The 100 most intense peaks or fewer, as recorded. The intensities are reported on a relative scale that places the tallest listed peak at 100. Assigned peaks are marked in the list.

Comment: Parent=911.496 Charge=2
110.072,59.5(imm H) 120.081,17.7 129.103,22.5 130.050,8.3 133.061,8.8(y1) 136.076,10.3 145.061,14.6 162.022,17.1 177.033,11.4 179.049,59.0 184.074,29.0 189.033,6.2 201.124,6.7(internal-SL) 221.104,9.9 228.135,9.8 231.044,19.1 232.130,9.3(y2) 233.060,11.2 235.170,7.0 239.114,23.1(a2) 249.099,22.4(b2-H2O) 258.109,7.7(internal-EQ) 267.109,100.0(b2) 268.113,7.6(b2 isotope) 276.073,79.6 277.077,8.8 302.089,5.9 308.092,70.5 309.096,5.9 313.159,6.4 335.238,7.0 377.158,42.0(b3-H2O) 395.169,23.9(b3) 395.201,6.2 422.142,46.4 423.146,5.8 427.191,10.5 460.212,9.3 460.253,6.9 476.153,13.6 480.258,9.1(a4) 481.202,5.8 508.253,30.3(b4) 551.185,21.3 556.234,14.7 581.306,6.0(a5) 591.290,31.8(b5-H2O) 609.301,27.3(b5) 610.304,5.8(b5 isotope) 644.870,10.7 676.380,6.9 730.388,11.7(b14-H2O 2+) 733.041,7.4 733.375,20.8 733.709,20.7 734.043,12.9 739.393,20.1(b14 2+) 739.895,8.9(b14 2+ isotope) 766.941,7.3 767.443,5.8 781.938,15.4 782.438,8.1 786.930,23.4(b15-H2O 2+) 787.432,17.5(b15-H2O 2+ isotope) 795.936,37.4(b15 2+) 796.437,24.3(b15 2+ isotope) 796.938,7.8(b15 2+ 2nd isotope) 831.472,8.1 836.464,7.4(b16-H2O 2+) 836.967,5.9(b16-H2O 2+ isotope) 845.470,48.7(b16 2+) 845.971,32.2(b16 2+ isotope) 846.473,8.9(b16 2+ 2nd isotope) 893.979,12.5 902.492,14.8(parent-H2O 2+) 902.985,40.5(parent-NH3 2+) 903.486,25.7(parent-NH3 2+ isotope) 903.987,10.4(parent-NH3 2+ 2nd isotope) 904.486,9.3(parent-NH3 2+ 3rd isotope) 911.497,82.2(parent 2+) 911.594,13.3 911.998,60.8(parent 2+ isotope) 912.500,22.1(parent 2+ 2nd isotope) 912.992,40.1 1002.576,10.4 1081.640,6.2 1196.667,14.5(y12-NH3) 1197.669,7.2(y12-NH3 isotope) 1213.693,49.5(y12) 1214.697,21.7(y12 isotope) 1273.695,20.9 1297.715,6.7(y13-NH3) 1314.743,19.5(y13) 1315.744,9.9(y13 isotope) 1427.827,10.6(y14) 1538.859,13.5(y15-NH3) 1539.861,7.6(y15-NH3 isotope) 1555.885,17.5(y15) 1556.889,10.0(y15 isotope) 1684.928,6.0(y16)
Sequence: HEQLTPLVRSAGTSLVN
ID confidence: 0.99
Modifications: none
Calculated mass: 1820.9745 Da
Matched intensity: 59%
Backbone bonds with an ion: 8 of 16
Organism: Mus musculus

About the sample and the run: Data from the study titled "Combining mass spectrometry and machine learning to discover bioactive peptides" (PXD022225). Sample origin: Mus musculus. The workflow contained no protease digestion step. Ion dissociation was performed by HCD.